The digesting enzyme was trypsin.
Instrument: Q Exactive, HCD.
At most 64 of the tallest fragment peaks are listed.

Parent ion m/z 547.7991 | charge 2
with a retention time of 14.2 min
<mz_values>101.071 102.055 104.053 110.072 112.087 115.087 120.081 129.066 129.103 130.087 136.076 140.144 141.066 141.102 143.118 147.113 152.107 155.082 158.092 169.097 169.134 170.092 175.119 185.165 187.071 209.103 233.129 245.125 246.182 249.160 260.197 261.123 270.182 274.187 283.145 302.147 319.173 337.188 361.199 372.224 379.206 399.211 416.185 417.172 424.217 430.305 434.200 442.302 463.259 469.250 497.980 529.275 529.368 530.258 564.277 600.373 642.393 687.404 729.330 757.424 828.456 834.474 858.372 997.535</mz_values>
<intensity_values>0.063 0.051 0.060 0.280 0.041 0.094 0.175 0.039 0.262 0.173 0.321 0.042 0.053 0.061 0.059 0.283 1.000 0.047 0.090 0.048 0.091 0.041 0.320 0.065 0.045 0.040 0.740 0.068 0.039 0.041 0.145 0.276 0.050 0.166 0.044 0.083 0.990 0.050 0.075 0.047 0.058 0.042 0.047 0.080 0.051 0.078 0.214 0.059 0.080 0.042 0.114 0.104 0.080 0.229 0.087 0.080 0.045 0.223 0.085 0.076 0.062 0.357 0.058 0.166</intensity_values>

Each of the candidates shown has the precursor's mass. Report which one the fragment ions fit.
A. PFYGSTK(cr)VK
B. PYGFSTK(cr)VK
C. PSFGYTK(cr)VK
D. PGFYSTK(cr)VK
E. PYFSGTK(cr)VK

E, sequence PYFSGTK(cr)VK. Matching the b and y ions to the spectrum gives 6 for A, 6 for B, 4 for C, 6 for D and 8 for E.

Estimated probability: 90%
Identified fragments: 120.08 Imm-F, 129.10 y1-H2O, 130.09 y1-NH3, 136.08 Imm-Y, 147.11 y1, 233.13 a2, 246.18 y2, 261.12 b2, 442.30 y3, 600.37 y5, 687.40 y6, 834.47 y7, 997.54 y8